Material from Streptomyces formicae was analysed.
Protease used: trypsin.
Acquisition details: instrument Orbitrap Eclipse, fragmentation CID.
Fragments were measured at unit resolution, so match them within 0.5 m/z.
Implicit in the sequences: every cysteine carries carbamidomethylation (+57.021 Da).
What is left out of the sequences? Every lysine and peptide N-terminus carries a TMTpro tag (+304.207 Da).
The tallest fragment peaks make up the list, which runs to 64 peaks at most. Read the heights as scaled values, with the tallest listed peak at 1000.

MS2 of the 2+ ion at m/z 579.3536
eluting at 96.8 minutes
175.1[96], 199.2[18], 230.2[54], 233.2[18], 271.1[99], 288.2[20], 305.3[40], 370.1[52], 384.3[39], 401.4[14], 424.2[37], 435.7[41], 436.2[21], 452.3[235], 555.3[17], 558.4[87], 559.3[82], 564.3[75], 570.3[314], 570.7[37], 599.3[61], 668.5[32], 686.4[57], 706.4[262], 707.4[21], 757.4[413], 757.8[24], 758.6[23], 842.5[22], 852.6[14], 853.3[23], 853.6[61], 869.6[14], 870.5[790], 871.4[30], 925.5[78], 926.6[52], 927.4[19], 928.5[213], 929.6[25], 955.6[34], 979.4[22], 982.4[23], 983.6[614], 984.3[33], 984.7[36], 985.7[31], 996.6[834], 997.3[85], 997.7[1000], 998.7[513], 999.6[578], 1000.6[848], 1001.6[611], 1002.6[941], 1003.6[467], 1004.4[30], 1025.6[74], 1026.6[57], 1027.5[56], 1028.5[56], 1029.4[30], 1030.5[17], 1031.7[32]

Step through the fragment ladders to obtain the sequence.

In neutral form, the 2+ precursor at m/z 579.3536 has a mass of 1156.693 Da.

y series from the C-terminal end, starting value H2O + H+ (19.018):
y1 175.1: +156.1 = R
y2 288.2: +113.1 = L/I
y3 401.4: +113.2 = L/I
y? 706.4: +305.0 = an unread stretch
Spacing between the final y ion and MH+: 451.3 = F with the terminal +304.21

b-ion ladder, read starting at the N-terminus, from a single proton (1.007):
b1 452.3: +451.3 = F with the terminal +304.21
b2 599.3: +147.0 = F
b3 686.4: +87.1 = S
b4 757.4: +71.0 = A
b5 870.5: +113.1 = L/I
b6 983.6: +113.1 = L/I
Last b ion to MH+ minus water: 156.1 = R

The matching peptide is FFSALLR; 1156.693 Da is its calculated mass. Caveat: nothing in these steps tells L from I.

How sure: 0.99
Ion assignments: 175.1 is y1; 271.1 is y2-NH3 or y5-H2O(2+); 288.2 is y2; 384.3 is y3-NH3; 401.4 is y3; 424.2 is a1; 452.3 is b1; 570.3 is parent-H2O(2+); 599.3 is b2; 668.5 is b3-H2O; 686.4 is b3; 706.4 is y6; 707.4 is y6+i; 757.4 is b4; 842.5 is a5; 852.6 is b5-H2O; 870.5 is b5; 871.4 is b5+i; 955.6 is a6; 983.6 is b6